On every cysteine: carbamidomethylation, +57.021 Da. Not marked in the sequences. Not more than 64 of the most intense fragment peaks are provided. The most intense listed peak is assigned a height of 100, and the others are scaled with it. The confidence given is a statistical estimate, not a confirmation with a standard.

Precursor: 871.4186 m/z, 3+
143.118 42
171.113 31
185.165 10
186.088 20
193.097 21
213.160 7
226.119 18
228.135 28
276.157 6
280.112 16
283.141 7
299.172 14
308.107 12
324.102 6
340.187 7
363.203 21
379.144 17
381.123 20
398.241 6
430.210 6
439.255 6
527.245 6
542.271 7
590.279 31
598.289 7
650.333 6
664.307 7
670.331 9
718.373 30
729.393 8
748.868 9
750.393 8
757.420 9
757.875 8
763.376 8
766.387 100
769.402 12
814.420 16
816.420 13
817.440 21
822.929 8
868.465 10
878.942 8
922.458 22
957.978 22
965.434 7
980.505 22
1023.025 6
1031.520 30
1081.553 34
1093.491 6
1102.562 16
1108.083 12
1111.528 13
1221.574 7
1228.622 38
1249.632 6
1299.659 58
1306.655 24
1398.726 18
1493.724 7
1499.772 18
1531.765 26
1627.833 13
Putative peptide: AVGYCFASEGATVAFTYVKGQEEK (confident)
Mods: only the fixed ones | Chemical formula: C117H174N28O38S | Error: +2.9 ppm | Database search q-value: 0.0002 | Stretches of unproven order: A1-V2, G10-A11, G20-E22, E23-K24
Ion assignments:
a2: 143.118
b2: 171.113
GQ internal: 186.088
b3: 228.135
y2: 276.157
CF-CO internal: 280.112
CF internal: 308.107
YC internal: 324.102
CFA internal: 379.144
GYC internal: 381.123
y5: 590.279
y11++: 650.333
y6: 718.373
y13++: 750.393
y15++: 814.420
y7: 817.440
y16++: 878.942
y17++: 922.458
y18++: 957.978
y8: 980.505
y19++: 1031.520
y9: 1081.553
y20++: 1111.528
y22++: 1221.574
y10: 1228.622
y11: 1299.659
y12: 1398.726
y13: 1499.772
y15: 1627.833

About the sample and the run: The sample derives from Arabidopsis thaliana. Freeze-dried seeds extracted in Tris/sucrose/KCl/MgCl2 buffer with cycloheximide and chloramphenicol; chloroform/methanol precipitation; tryptic digest; Oasis HLB SPE cleanup; nanoAcquity 2-D UPLC coupled to Q Exactive HF. The sample: strain: Columbia-0; material: germinating seeds; genotype: wild type; extract: total protein, chloroform/methanol precipitation, tryptic digest. Digest: trypsin. Instrument = Q Exactive HF; fragmentation = HCD.